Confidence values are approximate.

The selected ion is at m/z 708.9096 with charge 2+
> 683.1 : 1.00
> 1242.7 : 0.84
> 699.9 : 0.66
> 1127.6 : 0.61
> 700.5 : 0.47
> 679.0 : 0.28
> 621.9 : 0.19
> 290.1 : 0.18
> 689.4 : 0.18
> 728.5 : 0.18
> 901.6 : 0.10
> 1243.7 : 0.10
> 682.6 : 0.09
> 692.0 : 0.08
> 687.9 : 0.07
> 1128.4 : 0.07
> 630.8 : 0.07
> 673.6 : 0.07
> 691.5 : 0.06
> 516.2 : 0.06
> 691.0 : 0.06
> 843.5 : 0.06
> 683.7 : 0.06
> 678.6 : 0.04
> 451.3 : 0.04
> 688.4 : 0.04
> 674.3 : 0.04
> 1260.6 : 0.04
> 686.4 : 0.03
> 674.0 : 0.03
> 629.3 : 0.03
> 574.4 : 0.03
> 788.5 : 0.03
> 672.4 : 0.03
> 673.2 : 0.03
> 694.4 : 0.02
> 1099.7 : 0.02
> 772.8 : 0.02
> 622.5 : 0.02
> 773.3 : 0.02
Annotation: {"1242.7": "b8", "699.9": "prec-H2O++", "1127.6": "b7", "621.9": "b8++", "290.1": "y2", "689.4": "b3", "728.5": "y6", "901.6": "b5", "1243.7": "b8 isotope", "516.2": "y4", "843.5": "y7", "451.3": "b5++", "629.3": "y5", "574.4": "b2", "788.5": "b4", "672.4": "b3-NH3", "1099.7": "a7"}
Top candidate: [+304.2071]-LRDVLPEDR
Chance of being right: 99%
Calculated monoisotopic mass: 1415.8057 Da; Explained intensity: 55%; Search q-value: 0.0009; Protein: Coproheme decarboxylase (chdC, A0A291QIC1); Species: Streptomyces formicae; Precursor neutral mass: 1415.805 Da; Order taken from the database: L1-R2, P6-E7

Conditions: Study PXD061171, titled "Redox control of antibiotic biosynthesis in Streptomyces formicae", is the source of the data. Sample source (organism): Streptomyces formicae. The sample: material: whole-cell biomass; medium: SFM agar; time: 5 days growth. The digest was prepared with trypsin. Spectra from Orbitrap Eclipse, fragmentation method CID. Fragments were measured at unit resolution, so match them within 0.5 m/z.